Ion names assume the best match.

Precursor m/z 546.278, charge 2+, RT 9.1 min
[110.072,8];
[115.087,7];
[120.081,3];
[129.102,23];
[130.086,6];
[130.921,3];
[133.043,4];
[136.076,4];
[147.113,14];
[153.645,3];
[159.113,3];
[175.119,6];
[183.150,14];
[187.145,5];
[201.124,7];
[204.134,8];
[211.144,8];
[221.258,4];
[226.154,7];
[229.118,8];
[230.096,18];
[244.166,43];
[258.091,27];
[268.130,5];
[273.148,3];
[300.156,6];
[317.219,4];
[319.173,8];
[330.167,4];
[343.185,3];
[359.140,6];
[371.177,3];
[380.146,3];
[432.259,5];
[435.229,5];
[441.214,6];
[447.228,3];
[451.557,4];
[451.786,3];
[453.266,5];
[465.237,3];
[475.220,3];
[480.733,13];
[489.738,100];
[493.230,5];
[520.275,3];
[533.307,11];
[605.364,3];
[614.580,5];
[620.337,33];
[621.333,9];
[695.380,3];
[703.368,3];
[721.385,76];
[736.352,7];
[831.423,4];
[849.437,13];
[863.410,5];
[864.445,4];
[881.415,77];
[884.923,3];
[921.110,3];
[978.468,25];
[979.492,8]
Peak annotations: y9(2+) 489.74, y8 881.42, y7 721.39, y6 620.34, int(PC[Carbamidomethyl]) 258.09, y9 978.47, int(PC[Carbamidomethyl]-CO) 230.10, a2 183.15, y9-H2O(2+) 480.73, y5 533.31, y3 319.17, b2 211.14, int(IS) 201.12, y1 175.12, int(PC[Carbamidomethyl]T) 359.14, y8(2+) 441.21, y4 432.26, y8-H2O 863.41, imm. C(cam) 133.04, b3 371.18, y7-H2O 703.37
Top candidate: IPC[Carbamidomethyl]TSTISGR, confident
Molecular formula: C44H78N14O16S
Matched intensity: 63%
Bond coverage: 8 of 9
Neutral mass: 1090.541 Da
Cleavage: one end was not made by the enzyme
Residues whose order the peaks leave open: S8-G9

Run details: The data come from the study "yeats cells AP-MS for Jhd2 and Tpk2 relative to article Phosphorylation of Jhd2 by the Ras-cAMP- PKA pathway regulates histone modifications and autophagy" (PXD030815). Species of origin: Saccharomyces cerevisiae. Experimental condition: material: affinity-purified protein complexes from cell lysate; medium: YPD rich medium; time: grown to OD600 1.0; extract: anti-FLAG or IgG bead affinity purification, on-bead trypsin digest. Enzymatic digestion was performed using trypsin. The mass spectrometer used was Q Exactive HF, with HCD as the fragmentation method.